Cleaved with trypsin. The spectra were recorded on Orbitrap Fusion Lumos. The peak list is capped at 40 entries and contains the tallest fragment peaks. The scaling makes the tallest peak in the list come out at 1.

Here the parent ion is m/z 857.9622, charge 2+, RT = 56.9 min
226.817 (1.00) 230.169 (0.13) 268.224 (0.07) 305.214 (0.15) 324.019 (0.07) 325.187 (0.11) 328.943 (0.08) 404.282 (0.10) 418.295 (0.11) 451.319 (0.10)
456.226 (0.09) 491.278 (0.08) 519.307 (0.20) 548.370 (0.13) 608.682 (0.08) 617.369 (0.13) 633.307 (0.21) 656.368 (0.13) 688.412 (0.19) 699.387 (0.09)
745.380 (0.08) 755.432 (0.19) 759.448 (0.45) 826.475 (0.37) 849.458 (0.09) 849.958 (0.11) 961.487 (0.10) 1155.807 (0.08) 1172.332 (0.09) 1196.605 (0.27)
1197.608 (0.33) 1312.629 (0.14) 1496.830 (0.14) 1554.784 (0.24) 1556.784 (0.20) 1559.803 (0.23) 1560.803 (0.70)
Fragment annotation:
- cleaved tag, 305.214
- b(1), 404.282
- b(2), 519.307
- y(6), 633.307
- b(3), 656.368
- b(4), 755.432
- prec-NH3++, 849.458
- prec-NH3++ 13C, 849.958
- y(11), 1196.605
- y(11) 13C, 1197.608
What it could be:
  (tmtpro)-VDHVVVEGTGGWR: probable, 90%
Modified residues: a TMTpro tag on the N-terminus
Calculated monoisotopic mass: 1713.9123 Da
Bond coverage: 5 of 12
Residues whose order the peaks leave open: V5-E7, G8-R13